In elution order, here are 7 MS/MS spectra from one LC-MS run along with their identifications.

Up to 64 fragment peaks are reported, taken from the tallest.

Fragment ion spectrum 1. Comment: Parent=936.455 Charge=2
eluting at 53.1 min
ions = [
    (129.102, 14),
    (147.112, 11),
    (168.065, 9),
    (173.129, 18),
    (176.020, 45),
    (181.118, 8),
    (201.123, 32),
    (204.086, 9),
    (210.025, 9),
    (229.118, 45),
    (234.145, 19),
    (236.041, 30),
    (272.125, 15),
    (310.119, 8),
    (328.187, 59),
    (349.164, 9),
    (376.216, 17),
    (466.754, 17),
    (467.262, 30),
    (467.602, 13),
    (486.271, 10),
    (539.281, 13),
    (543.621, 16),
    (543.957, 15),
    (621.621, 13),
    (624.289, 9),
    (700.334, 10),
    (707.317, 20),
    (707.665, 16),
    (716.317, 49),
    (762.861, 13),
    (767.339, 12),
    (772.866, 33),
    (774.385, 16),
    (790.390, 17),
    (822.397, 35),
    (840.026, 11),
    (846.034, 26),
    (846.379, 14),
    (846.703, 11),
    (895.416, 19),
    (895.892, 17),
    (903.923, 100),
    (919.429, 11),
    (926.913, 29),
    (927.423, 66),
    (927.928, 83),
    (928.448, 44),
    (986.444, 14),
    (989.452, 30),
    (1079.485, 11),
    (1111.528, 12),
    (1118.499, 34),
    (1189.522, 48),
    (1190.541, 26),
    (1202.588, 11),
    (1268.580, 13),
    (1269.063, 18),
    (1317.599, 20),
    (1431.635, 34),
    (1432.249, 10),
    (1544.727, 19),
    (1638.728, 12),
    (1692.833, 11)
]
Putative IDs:
  VEVINQAESSVHDTESK | 0.99
Elemental formula: C77H126N22O32; Intensity explained: 40%; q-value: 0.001; Protein match: Hsp-6 (WBGene00094658, A0A2A6BZN4); Species: Pristionchus pacificus
Peak annotations: 147.11 = y_1 | 234.15 = y_2 | 716.32 = y_6 | 989.45 = y_9 | 1118.50 = y_10 | 1189.52 = y_11 | 1317.60 = y_12 | 1431.64 = y_13 | 1544.73 = y_14 | 772.87 = y_14++ | 822.40 = y_15++ | 229.12 = b_2 | 328.19 = b_3 | 129.10 = y_1-H2O | 707.32 = y_13-H2O++ | 201.12 = a_2 | 927.93 = parent-NH3++

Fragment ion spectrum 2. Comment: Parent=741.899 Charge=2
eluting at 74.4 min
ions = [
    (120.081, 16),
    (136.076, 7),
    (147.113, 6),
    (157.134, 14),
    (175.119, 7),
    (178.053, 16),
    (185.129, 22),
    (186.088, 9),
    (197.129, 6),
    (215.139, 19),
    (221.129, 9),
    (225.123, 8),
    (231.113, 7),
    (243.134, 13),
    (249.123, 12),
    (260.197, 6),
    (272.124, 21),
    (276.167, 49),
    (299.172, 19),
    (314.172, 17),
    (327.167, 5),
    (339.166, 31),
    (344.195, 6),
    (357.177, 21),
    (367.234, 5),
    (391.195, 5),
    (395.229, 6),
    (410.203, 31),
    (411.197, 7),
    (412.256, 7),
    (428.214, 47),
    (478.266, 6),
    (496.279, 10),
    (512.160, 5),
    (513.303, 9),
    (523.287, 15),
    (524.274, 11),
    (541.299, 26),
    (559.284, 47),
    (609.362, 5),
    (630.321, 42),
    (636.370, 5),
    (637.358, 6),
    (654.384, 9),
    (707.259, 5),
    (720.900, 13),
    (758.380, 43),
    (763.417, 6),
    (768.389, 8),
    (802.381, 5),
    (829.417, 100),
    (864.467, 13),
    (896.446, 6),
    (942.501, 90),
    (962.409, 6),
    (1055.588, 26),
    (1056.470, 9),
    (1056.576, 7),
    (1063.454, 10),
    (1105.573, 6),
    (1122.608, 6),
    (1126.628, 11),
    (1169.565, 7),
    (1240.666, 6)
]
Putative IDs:
  ELNALLAQAPADTR | 0.99
Elemental formula: C63H107N19O22; Intensity explained: 72%; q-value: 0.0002; Protein match: Uncharacterized protein (WBGene00305167, A0A8R1ZCF7); Species: Pristionchus pacificus
Peak annotations: 175.12 = y_1 | 276.17 = y_2 | 391.20 = y_3 | 559.28 = y_5 | 630.32 = y_6 | 758.38 = y_7 | 829.42 = y_8 | 942.50 = y_9 | 1055.59 = y_10 | 1126.63 = y_11 | 1240.67 = y_12 | 243.13 = b_2 | 357.18 = b_3 | 428.21 = b_4 | 541.30 = b_5 | 654.38 = b_6 | 225.12 = b_2-H2O | 339.17 = b_3-H2O | 410.20 = b_4-H2O | 523.29 = b_5-H2O | 524.27 = b_5-NH3 | 636.37 = b_6-H2O | 637.36 = b_6-NH3 | 215.14 = a_2 | 513.30 = a_5 | 157.13 = internal AL-CO | 185.13 = internal AL | 186.09 = internal NA | 299.17 = internal LNA | 412.26 = internal LNAL

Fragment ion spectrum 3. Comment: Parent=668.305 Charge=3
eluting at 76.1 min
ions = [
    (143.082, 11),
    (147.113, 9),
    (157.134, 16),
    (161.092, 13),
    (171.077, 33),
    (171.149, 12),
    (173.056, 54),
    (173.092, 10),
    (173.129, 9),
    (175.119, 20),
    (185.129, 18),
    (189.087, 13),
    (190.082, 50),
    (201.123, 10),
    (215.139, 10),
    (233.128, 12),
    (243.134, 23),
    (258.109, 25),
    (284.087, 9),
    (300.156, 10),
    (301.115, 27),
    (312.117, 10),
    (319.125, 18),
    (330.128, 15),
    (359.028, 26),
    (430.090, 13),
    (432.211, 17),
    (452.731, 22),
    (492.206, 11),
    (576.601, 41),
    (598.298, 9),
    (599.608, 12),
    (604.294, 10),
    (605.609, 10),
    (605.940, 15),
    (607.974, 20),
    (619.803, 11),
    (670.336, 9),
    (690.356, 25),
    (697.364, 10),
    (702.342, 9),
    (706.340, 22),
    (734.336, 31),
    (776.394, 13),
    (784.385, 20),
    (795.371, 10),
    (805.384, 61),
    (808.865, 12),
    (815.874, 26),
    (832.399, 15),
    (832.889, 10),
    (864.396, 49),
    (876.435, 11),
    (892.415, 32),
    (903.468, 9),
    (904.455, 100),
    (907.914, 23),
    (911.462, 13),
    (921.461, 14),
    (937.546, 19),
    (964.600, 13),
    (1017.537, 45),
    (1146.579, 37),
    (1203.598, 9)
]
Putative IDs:
  STSPYNDGLM(ox)HSVFFER | 0.99
Elemental formula: C88H127N23O29S; Intensity explained: 28%; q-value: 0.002; Protein match: Lam-3 (WBGene00109058, A0A2A6BM23); Species: Pristionchus pacificus
Peak annotations: 175.12 = y_1 | 598.30 = y_4 | 697.36 = y_5 | 921.46 = y_7 | 619.80 = y_10++ | 734.34 = y_12++ | 815.87 = y_13++ | 864.40 = y_14++ | 576.60 = y_14+++ | 907.91 = y_15++ | 605.61 = y_15+++ | 189.09 = b_2 | 702.34 = y_12-CH4SO++ | 832.40 = y_14-CH4SO++ | 171.08 = b_2-H2O | 258.11 = b_3-H2O | 161.09 = a_2 | 605.94 = y_15+++ isotope

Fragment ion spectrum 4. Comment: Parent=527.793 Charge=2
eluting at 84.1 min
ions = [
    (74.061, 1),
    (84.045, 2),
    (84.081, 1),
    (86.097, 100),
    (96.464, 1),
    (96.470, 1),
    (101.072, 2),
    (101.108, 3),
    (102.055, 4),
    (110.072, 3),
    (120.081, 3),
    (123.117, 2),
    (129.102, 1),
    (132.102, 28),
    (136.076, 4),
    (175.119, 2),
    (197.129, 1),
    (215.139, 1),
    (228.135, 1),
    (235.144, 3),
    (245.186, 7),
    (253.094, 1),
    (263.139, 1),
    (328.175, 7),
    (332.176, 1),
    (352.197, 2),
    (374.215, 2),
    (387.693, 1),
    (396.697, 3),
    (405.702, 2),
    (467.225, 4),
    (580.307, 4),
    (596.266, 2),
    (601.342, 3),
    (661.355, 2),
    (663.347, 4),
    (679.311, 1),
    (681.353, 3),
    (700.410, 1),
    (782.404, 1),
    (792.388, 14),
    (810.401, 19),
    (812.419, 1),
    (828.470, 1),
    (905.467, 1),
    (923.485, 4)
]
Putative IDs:
  TLHDLTEIL | 0.99
Elemental formula: C47H79N11O16; Intensity explained: 82%; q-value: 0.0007; Protein match: DIS3-like exonuclease 2 (WBGene00304991, A0A8R1Z4K2); Species: Pristionchus pacificus
Peak annotations: 132.10 = y_1 | 245.19 = y_2 | 215.14 = b_2 | 352.20 = b_3 | 467.23 = b_4 | 580.31 = b_5 | 681.35 = b_6 | 810.40 = b_7 | 405.70 = b_7++ | 923.49 = b_8 | 197.13 = b_2-H2O | 663.35 = b_6-H2O | 332.18 = b_6-H2O++ | 792.39 = b_7-H2O | 396.70 = b_7-H2O++ | 905.47 = b_8-H2O | 74.06 = a_1 | 782.40 = a_7 | 253.09 = internal HD | 84.05 = immonium E-H2O | 86.10 = immonium L/I | 102.06 = immonium E | 110.07 = immonium H

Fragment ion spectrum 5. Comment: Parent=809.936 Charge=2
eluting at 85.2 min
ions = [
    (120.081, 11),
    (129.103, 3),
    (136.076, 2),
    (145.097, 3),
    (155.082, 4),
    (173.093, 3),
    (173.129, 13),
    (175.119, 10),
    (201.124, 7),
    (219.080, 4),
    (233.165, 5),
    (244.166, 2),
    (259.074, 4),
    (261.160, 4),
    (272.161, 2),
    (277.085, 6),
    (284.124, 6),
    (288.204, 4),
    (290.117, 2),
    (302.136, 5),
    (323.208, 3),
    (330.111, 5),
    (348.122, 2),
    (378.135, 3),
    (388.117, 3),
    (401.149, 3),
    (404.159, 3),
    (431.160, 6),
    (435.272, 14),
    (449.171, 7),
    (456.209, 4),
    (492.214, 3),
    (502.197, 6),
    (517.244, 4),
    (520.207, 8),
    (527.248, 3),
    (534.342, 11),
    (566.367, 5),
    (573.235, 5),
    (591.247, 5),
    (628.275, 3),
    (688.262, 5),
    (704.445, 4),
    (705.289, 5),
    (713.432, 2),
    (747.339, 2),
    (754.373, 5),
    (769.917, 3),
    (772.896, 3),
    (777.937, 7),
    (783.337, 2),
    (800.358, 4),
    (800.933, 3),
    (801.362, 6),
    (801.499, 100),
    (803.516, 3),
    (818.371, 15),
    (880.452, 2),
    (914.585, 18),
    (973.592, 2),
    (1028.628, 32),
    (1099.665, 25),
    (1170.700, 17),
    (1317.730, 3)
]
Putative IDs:
  ATEM(ox)AANLPGIVFIR | 0.99
Elemental formula: C72H119N19O21S; Intensity explained: 84%; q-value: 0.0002; Protein match: Small ribosomal subunit protein uS12 (WBGene00098434, A0A2A6CB07); Species: Pristionchus pacificus
Peak annotations: 175.12 = y_1 | 288.20 = y_2 | 435.27 = y_3 | 534.34 = y_4 | 704.45 = y_6 | 801.50 = y_7 | 914.59 = y_8 | 1028.63 = y_9 | 1099.67 = y_10 | 1170.70 = y_11 | 1317.73 = y_12 | 173.09 = b_2 | 302.14 = b_3 | 449.17 = b_4 | 520.21 = b_5 | 591.25 = b_6 | 705.29 = b_7 | 818.37 = b_8 | 155.08 = b_2-H2O | 284.12 = b_3-H2O | 431.16 = b_4-H2O | 456.21 = b_5-CH4SO | 502.20 = b_5-H2O | 527.25 = b_6-CH4SO | 573.24 = b_6-H2O | 688.26 = b_7-NH3 | 754.37 = b_8-CH4SO | 800.36 = b_8-H2O | 145.10 = a_2 | 492.21 = a_5 | 777.94 = parent-CH4SO++ | 800.93 = parent-H2O++ | 219.08 = internal M(ox)A | 233.17 = internal FI-CO | 259.07 = internal EM(ox)-H2O | 261.16 = internal FI | 277.09 = internal EM(ox) | 290.12 = internal M(ox)AA | 330.11 = internal EM(ox)A-H2O | 348.12 = internal EM(ox)A | 378.14 = internal TEM(ox) | 404.16 = internal M(ox)AAN | 120.08 = immonium F

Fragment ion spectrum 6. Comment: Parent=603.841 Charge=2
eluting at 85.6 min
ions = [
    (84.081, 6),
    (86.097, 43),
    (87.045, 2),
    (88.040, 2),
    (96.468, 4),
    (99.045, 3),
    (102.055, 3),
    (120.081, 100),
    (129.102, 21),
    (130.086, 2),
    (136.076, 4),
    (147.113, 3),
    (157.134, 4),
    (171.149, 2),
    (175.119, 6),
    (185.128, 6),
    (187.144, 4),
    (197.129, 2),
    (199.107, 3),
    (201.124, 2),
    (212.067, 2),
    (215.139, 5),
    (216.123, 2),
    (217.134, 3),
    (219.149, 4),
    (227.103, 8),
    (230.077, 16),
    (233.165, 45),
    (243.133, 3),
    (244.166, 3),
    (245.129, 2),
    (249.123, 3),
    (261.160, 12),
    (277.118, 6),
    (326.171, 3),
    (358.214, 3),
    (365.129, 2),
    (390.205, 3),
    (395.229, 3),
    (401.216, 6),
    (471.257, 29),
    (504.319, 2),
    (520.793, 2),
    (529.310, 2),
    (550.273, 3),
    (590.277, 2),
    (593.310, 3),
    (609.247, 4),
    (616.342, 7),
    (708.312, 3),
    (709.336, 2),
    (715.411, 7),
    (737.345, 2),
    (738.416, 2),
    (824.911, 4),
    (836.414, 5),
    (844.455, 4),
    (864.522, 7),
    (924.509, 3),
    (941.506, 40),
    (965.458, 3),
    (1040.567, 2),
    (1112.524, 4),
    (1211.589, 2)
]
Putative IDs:
  DNIGSVLITFK | 0.90
Elemental formula: C55H91N13O17; Intensity explained: 41%; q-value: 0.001
Peak annotations: 147.11 = y_1 | 395.23 = y_3 | 864.52 = y_8 | 230.08 = b_2 | 129.10 = y_1-H2O | 130.09 = y_1-NH3 | 212.07 = b_2-H2O | 88.04 = a_1 | 84.08 = immonium K-NH3 | 86.10 = immonium L/I | 120.08 = immonium F

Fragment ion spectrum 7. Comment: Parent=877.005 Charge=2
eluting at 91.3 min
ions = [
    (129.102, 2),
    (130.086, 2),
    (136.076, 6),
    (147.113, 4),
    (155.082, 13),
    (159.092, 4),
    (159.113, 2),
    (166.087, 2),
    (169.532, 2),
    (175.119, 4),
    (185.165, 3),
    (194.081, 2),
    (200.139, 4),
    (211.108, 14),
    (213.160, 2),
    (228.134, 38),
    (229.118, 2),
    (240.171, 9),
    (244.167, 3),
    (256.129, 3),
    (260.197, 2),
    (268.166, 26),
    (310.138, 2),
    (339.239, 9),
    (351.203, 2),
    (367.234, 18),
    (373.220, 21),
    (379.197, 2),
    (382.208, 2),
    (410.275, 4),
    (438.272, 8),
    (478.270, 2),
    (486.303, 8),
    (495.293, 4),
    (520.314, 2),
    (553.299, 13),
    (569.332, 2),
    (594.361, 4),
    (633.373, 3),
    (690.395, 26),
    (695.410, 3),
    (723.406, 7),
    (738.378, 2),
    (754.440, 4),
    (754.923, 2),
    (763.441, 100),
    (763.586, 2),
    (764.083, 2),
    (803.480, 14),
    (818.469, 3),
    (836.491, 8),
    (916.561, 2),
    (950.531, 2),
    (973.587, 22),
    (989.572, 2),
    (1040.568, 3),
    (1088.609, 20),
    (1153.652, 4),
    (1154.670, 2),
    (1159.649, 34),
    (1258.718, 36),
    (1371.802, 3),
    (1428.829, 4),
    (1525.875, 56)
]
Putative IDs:
  VQPGIVADGLIGFLPTR | 0.99
Elemental formula: C81H133N21O22; Intensity explained: 84%; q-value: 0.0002; Protein match: C-type lectin (WBGene00305223, A0A8R1Z6E8); Species: Pristionchus pacificus
Peak annotations: 175.12 = y_1 | 373.22 = y_3 | 486.30 = y_4 | 633.37 = y_5 | 690.40 = y_6 | 803.48 = y_7 | 916.56 = y_8 | 973.59 = y_9 | 1088.61 = y_10 | 1159.65 = y_11 | 1258.72 = y_12 | 1371.80 = y_13 | 1428.83 = y_14 | 1525.88 = y_15 | 763.44 = y_15++ | 228.13 = b_2 | 382.21 = b_4 | 495.29 = b_5 | 594.36 = b_6 | 950.53 = b_10 | 754.44 = y_15-H2O++ | 754.92 = y_15-NH3++ | 818.47 = y_16-H2O++ | 211.11 = b_2-NH3 | 478.27 = b_5-NH3 | 200.14 = a_2 | 155.08 = internal PG | 185.17 = internal IV-CO | 213.16 = internal IV | 268.17 = internal PGI | 367.23 = internal PGIV | 438.27 = internal PGIVA | 553.30 = internal PGIVAD

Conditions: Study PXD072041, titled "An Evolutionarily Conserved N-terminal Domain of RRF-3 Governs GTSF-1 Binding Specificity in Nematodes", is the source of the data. Species listed for the study: Caenorhabditis briggsae and Pristionchus pacificus. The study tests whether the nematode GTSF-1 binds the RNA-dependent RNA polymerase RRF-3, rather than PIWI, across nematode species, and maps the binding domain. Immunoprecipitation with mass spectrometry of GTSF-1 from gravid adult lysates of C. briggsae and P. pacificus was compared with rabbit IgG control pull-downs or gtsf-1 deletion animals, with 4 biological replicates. The sample: material: whole animals (gravid adults); genotype: wild type; treatment: IgG control (rabbit IgG); time: adult; extract: immunoprecipitation. The proteins had been digested by trypsin. Data were collected with HCD fragmentation on Q Exactive Plus.